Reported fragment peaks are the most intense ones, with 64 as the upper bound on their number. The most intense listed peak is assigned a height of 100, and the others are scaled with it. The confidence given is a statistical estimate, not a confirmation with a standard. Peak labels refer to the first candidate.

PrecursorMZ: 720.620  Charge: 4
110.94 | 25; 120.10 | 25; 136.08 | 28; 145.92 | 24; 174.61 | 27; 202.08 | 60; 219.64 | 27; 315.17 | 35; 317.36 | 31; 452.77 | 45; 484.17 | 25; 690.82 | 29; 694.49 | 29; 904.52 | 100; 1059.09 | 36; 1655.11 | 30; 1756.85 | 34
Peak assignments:
904.52 → y9
452.77 → y9++
202.08 → b2
315.17 → b3
136.08 → Y immonium
Candidates: {"SNLLNAAAGEKEEWADLYPAFAATAKK": "60%"}
Observed mass: 2878.451 Da

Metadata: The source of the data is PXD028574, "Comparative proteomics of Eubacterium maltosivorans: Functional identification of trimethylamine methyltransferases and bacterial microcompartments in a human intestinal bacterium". In terms of species, the sample is from Eubacterium maltosivorans. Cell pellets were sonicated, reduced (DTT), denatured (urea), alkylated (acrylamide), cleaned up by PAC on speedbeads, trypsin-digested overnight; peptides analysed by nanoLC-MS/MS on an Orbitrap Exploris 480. Recorded for this sample: material: cells; medium: basal medium with 2.5 g/L peptone and 2.5 g/L yeast extract; treatment: betaine; dose: 20 mM; time: late exponential phase. Enzymatic digestion was performed using trypsin. MS/MS on Orbitrap Exploris 480, fragmentation by HCD.